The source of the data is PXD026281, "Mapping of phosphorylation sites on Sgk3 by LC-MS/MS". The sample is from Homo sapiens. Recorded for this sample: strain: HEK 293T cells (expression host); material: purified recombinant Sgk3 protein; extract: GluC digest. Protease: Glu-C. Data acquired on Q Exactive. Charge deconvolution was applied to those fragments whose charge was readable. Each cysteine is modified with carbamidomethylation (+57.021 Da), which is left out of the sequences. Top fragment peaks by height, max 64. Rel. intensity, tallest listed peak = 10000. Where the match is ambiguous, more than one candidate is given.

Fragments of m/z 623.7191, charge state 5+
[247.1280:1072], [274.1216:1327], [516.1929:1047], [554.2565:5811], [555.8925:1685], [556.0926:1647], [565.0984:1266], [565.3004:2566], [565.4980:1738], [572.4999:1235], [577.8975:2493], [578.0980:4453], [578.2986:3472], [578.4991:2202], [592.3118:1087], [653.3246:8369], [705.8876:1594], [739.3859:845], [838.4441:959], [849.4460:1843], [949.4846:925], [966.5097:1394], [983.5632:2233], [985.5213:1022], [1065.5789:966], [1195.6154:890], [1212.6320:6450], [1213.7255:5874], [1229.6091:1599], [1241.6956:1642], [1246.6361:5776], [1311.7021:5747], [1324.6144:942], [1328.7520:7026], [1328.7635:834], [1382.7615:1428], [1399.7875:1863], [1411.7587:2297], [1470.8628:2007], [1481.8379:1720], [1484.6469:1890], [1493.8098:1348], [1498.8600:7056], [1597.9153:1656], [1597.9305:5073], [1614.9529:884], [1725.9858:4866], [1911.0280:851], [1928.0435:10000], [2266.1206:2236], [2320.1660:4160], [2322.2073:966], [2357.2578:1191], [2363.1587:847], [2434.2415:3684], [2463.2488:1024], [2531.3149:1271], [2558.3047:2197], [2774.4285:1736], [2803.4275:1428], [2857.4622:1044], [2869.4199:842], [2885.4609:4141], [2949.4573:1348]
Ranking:
1) ICLKDLEEDHACIPIKKSDPVVSYRE (90%)
Modifications: only the fixed ones | Theoretical neutral mass: 3113.5526 Da | Bonds covered: 7 of 25 | Protein match: Elongation factor 2 (EEF2, P13639) | Residues: 556-581 | Protein's organism: Homo sapiens
Annotation:
[247.1280:1072] <?>, [274.1216:1327] <b2>, [516.1929:1047] <?>, [554.2565:5811] <y4>, [555.8925:1685] <?>, [556.0926:1647] <?>, [565.0984:1266] <?>, [565.3004:2566] <?>, [565.4980:1738] <?>, [572.4999:1235] <?>, [577.8975:2493] <?>, [578.0980:4453] <?>, [578.2986:3472] <?>, [578.4991:2202] <?>, [592.3118:1087] <?>, [653.3246:8369] <y5>, [705.8876:1594] <?>, [739.3859:845] <?>, [838.4441:959] <?>, [849.4460:1843] <y7>, [949.4846:925] <?>, [966.5097:1394] <?>, [983.5632:2233] <?>, [985.5213:1022] <?>, [1065.5789:966] <?>, [1195.6154:890] <?>, [1212.6320:6450] <?>, [1213.7255:5874] <?>, [1229.6091:1599] <?>, [1241.6956:1642] <?>, [1246.6361:5776] <?>, [1311.7021:5747] <?>, [1324.6144:942] <b11>, [1328.7520:7026] <?>, [1328.7635:834] <?>, [1382.7615:1428] <?>, [1399.7875:1863] <?>, [1411.7587:2297] <?>, [1470.8628:2007] <?>, [1481.8379:1720] <?>, [1484.6469:1890] <b12>, [1493.8098:1348] <?>, [1498.8600:7056] <?>, [1597.9153:1656] <?>, [1597.9305:5073] <?>, [1614.9529:884] <?>, [1725.9858:4866] <?>, [1911.0280:851] <?>, [1928.0435:10000] <?>, [2266.1206:2236] <b19>, [2320.1660:4160] <?>, [2322.2073:966] <?>, [2357.2578:1191] <?>, [2363.1587:847] <b20>, [2434.2415:3684] <?>, [2463.2488:1024] <?>, [2531.3149:1271] <?>, [2558.3047:2197] <?>, [2774.4285:1736] <?>, [2803.4275:1428] <?>, [2857.4622:1044] <?>, [2869.4199:842] <?>, [2885.4609:4141] <?>, [2949.4573:1348] <?>